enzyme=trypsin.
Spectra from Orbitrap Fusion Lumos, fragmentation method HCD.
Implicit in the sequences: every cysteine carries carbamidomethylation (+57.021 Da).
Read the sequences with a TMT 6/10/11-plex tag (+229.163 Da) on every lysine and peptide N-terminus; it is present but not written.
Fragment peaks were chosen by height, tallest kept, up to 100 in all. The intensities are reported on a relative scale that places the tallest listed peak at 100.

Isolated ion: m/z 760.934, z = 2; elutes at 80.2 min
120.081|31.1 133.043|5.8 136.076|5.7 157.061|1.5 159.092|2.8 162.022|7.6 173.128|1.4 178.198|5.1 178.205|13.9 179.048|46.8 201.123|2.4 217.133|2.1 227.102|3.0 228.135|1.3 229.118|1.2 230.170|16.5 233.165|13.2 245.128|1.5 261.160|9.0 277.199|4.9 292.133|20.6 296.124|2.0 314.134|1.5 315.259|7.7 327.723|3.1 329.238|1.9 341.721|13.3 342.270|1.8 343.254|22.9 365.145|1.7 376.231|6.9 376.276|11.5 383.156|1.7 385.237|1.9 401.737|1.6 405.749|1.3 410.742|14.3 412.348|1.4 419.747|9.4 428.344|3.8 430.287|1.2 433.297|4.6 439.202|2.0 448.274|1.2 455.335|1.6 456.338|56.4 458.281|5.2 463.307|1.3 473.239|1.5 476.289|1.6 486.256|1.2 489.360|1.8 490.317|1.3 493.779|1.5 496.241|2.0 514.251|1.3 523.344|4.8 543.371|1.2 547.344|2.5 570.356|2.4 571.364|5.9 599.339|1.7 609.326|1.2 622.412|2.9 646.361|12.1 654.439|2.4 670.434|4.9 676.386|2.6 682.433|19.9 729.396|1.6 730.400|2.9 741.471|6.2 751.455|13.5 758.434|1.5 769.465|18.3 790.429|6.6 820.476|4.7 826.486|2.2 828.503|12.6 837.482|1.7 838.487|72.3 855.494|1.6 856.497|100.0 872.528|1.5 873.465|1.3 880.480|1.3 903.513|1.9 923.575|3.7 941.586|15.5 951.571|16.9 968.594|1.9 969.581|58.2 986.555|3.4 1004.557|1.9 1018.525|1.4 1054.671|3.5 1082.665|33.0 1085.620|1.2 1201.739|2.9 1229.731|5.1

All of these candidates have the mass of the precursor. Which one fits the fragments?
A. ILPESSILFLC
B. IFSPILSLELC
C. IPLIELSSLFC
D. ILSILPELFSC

A
Per candidate, the matched b and y ions number 11 for A, 5 for B, 4 for C and 4 for D.

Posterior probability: 99%
Assignments: 179.048 [y1], 292.133 [y2], 439.202 [y3], 343.254 [b1], 456.338 [b2], 682.433 [b4], 769.465 [b5], 856.497 [b6], 969.581 [b7], 1082.665 [b8], 1229.731 [b9], 751.455 [b5-H2O], 838.487 [b6-H2O], 951.571 [b7-H2O], 315.259 [a1], 428.344 [a2], 654.439 [a4], 741.471 [a5], 828.503 [a6], 941.586 [a7], 1054.671 [a8], 1201.739 [a9], 173.128 [int(SI-CO)], 201.123 [int(SI)], 227.102 [int(PE)], 233.165 [int(LF-CO)], 261.160 [int(LF)], 296.124 [int(PES-H2O)], 314.134 [int(PES)], 514.251 [int(PESSI)], 120.081 [imm F], 133.043 [imm C(cam)], 230.170 [whole tag]